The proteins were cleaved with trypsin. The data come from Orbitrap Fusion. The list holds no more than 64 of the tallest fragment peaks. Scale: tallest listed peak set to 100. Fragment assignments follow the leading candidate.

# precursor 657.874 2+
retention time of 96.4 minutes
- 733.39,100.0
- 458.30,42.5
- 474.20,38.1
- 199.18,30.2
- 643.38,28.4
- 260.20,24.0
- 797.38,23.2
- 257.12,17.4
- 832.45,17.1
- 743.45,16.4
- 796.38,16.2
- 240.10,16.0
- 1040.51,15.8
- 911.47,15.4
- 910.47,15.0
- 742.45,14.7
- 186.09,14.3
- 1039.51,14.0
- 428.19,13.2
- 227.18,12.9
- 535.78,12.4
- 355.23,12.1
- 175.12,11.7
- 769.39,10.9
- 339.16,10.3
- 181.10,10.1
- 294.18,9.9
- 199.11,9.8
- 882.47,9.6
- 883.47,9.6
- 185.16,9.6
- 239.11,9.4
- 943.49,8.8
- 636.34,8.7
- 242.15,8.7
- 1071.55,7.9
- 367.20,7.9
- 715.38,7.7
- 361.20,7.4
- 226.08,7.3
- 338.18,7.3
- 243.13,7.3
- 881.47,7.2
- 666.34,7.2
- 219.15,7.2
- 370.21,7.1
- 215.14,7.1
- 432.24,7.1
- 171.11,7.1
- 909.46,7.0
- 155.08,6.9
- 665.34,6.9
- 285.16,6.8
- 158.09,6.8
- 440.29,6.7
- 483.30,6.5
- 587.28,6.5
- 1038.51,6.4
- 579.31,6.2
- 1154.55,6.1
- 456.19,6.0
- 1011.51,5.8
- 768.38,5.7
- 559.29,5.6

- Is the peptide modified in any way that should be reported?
  No, none.

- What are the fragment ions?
  y2 260.20, y4 432.24, y5 579.31, y6 636.34, y7 733.39, y7++ 367.20, y8 832.45, b2 227.18, b3 355.23, y7-H2O 715.38, y9-NH3 943.49, y10-NH3 1071.55, y10-H2O++ 535.78, a2 199.18, internal LQQ 370.21, internal PGFGD 474.20, internal PGFGDI 587.28

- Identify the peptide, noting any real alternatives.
  LLQQVPGFGDIK [very high]